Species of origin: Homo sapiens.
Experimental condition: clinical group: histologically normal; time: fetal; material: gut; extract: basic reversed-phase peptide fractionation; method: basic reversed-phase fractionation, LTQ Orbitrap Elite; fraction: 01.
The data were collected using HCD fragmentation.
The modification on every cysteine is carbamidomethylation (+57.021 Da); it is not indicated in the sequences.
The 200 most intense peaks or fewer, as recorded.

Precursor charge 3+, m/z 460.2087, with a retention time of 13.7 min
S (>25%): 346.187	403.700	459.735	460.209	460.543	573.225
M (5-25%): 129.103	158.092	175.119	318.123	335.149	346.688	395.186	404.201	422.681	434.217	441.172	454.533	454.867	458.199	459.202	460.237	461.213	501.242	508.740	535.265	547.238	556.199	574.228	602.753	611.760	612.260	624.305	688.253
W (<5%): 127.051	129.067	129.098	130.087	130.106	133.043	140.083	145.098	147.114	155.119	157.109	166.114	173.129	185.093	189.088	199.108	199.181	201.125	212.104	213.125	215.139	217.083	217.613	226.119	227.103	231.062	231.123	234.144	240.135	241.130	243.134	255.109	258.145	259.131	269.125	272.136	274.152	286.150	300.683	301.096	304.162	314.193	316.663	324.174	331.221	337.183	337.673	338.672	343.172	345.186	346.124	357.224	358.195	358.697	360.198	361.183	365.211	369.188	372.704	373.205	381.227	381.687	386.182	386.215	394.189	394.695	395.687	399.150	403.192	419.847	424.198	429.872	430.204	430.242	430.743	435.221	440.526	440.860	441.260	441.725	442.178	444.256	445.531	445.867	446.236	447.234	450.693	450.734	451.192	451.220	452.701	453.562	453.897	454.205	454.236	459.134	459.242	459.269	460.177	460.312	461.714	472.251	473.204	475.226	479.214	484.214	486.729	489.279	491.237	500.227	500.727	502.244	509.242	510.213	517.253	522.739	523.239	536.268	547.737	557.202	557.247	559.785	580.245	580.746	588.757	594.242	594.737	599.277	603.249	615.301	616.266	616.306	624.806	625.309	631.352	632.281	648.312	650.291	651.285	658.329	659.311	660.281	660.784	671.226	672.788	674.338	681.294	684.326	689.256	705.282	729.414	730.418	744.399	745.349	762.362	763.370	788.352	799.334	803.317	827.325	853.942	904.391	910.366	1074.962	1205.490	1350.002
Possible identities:
* REGDDDRTVCR (very strong)
Modified residues: only the fixed ones
Calculated mass: 1377.6055 Da
Error: -0.9 ppm
Matched intensity: 63%
Bonds covered: 10 of 10
From protein: Clusterin (CLU, P10909)
Protein positions: 276-286
Taxon: Homo sapiens
Residues whose order the peaks leave open: none
Fragment assignments: 175.119: y_1, 335.149: y_2, 434.217: y_3, 217.613: y_3²⁺, 535.265: y_4, 346.187: y_5²⁺, 403.700: y_6²⁺, 547.238: y_9²⁺, 611.760: y_10²⁺, 286.150: b_2, 343.172: b_3, 458.199: b_4, 573.225: b_5, 688.253: b_6, 422.681: b_7²⁺, 473.204: b_8²⁺, 522.739: b_9²⁺, 602.753: b_10²⁺, 157.109: y_1-H2O, 158.092: y_1-NH3, 318.123: y_2-NH3, 517.253: y_4-H2O, 259.131: y_4-H2O²⁺, 674.338: y_5-NH3, 337.183: y_5-H2O²⁺, 337.673: y_5-NH3²⁺, 394.695: y_6-H2O²⁺, 395.186: y_6-NH3²⁺, 904.391: y_7-NH3, 452.701: y_7-NH3²⁺, 510.213: y_8-NH3²⁺, 1205.490: y_10-NH3, 269.125: b_2-NH3, 441.172: b_4-NH3, 556.199: b_5-NH3, 671.226: b_6-NH3, 827.325: b_7-NH3, 594.242: b_10-NH3²⁺, 430.204: a_4, 454.205: precursor-H2O³⁺, 454.533: precursor-NH3³⁺, 460.209: precursor³⁺, 173.129: internal-TV-CO, 201.125: internal-TV, 231.062: internal-DD, 272.136: internal-DR, 357.224: internal-RTV, 472.251: internal-DRTV, 133.043: Imm-C(cam), 346.688: y_5²⁺ M+1, 395.687: y_6-NH3²⁺ M+1, 404.201: y_6²⁺ M+1, 435.221: y_3 M+1, 442.178: b_4-NH3 M+1, 454.867: precursor-NH3³⁺ M+1, 459.202: b_4 M+1, 460.543: precursor³⁺ M+1, 523.239: b_9²⁺ M+1, 536.268: y_4 M+1, 547.737: y_9²⁺ M+1, 557.202: b_5-NH3 M+1, 574.228: b_5 M+1, 612.260: y_10²⁺ M+1, 689.256: b_6 M+1